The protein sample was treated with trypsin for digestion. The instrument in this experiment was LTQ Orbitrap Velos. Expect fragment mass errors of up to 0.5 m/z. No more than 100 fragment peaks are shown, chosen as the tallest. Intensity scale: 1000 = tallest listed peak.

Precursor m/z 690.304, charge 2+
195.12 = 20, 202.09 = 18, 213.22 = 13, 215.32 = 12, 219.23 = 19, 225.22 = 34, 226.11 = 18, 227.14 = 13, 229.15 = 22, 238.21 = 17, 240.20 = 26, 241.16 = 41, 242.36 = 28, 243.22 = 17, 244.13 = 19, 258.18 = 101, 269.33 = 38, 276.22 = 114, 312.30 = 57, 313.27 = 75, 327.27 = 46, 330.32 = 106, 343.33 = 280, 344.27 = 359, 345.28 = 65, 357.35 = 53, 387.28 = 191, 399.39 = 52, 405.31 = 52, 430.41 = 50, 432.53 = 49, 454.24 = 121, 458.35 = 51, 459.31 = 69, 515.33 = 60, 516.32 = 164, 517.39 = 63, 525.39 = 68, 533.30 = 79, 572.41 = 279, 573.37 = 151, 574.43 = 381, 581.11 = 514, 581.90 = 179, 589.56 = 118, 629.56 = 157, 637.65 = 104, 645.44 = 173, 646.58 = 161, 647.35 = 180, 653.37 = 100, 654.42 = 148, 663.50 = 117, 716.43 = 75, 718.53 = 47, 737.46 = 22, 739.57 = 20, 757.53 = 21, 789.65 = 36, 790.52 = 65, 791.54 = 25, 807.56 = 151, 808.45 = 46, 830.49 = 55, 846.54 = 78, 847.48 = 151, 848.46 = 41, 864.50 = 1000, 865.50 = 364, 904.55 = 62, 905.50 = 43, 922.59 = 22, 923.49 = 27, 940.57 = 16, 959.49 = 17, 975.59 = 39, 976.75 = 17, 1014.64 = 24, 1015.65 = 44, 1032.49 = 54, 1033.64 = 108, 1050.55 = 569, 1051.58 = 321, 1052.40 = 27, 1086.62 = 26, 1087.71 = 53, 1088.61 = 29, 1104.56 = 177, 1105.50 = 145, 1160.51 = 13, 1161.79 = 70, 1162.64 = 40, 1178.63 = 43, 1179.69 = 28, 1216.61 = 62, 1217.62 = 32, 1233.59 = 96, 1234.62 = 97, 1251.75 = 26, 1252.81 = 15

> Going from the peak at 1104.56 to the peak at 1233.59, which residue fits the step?
Gap: 129.03 | Match: glutamate (E) | Residue mass: 129.04

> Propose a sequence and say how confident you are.
SNQWGNC[+57.0215]KEEK (0.98)

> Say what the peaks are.
276.22 y_2+, 405.31 y_3+, 533.30 y_4+, 807.56 y_6+, 864.50 y_7+, 1050.55 y_8+, 1178.63 y_9+, 330.32 b_3+, 516.32 b_4+, 573.37 b_5+, 975.59 b_8+, 1104.56 b_9+, 1233.59 b_10+, 258.18 y_2-H2O+, 387.28 y_3-H2O+, 515.33 y_4-H2O+, 790.52 y_6-NH3+, 846.54 y_7-H2O+, 1032.49 y_8-H2O+, 1033.64 y_8-NH3+, 581.11 y_9-H2O++, 312.30 b_3-H2O+, 313.27 b_3-NH3+, 830.49 b_7-NH3+, 1086.62 b_9-H2O+, 1216.61 b_10-NH3+, 847.48 b_7+ or y_7-NH3+, 517.39 b_4+ isotope, 791.54 y_6-NH3+ isotope, 808.45 y_6+ isotope, 865.50 y_7+ isotope, 976.75 b_8+ isotope, 1051.58 y_8+ isotope, 1105.50 b_9+ isotope, 1179.69 y_9+ isotope, 1217.62 b_10-NH3+ isotope

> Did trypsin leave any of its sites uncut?
The sequence shows 1: after K8.

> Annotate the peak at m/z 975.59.
The peak at m/z 975.59 is assigned to b_8+, which represents the first 8 residues (SNQWGNCK), charge 1+.

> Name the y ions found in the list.
y2, y3, y4, y6, y7, y8 and y9.